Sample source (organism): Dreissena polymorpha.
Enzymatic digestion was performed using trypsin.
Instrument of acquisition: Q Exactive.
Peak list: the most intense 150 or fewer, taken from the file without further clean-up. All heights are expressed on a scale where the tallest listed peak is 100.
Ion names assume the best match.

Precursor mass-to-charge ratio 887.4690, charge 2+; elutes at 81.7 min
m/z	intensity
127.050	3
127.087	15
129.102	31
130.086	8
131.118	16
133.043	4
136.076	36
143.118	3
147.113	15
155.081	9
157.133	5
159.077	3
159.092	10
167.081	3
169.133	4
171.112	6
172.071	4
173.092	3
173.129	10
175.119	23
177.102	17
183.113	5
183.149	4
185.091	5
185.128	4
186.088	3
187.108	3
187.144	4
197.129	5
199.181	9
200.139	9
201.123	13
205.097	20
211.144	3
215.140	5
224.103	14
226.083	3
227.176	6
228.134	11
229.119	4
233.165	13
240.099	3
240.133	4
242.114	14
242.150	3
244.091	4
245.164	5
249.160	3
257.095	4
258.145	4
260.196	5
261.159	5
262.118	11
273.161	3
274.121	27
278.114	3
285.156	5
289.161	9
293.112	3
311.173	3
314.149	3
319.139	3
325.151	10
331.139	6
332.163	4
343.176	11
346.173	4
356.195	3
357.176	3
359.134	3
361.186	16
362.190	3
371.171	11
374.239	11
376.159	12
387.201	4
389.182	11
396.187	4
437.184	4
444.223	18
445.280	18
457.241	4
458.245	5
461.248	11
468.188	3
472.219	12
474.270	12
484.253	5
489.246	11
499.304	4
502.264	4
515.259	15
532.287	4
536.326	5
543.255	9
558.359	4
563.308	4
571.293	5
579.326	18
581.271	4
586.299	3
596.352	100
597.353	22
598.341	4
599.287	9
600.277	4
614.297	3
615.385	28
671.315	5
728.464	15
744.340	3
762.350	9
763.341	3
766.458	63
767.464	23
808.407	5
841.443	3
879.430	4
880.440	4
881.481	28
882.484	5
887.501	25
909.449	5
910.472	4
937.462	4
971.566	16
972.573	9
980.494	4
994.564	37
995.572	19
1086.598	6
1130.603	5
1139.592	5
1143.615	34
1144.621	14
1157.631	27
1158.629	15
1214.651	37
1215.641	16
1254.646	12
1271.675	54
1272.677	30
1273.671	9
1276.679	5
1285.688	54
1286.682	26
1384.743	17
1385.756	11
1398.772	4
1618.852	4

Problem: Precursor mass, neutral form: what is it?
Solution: Evaluating 2 × (m/z − 1.00728) gives 1772.923 Da.

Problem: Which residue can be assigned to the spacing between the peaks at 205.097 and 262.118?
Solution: The residue matching the gap of 57.021 is glycine (G), residue mass 57.021.

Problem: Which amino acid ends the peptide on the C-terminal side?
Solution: Lysine, i.e. K.

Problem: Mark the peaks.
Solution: 147.11 y1+ | 260.20 y2+ | 374.24 y3+ | 445.28 y4+ | 558.36 y5+ | 615.39 y6+ | 728.46 y7+ | 971.57 y9+ | 1086.60 y10+ | 1143.62 y11+ | 1214.65 y12+ | 1285.69 y13+ | 1398.77 y14+ | 205.10 b2+ | 262.12 b3+ | 376.16 b4+ | 489.25 b5+ | 129.10 y1-H2O+ | 130.09 y1-NH3+ | 563.31 y11-H2O++ | 359.13 b4-NH3+ | 472.22 b5-NH3+ | 543.26 b6-NH3+ | 614.30 b7-NH3+ | 671.32 b8-NH3+ | 177.10 a2+ | 461.25 a5+ | 242.15 internal-GLA | 244.09 internal-AGD | 285.16 internal-GNI | 319.14 internal-FGN | 356.20 internal-GNIA | 159.09 immonium W | 972.57 y9+ isotope | 1144.62 y11+ isotope | 1286.68 y13+ isotope

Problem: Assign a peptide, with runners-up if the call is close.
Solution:
#1 GFGNIAAGDGWLGLANIK, 0.99
Looks chimeric with: GPSFINYLDGLPPINR/2 at m/z 886.97, with 155.08 b2+ | 175.12 y1+ | 242.11 b3+ | 289.16 y2+ | 389.18 b4+ | 502.26 b5+ | 596.35 y5+ | 766.46 y7+ | 881.48 y8+ | 994.56 y9+ | 1157.63 y10+ | 1271.68 y11+ | 1618.85 y14+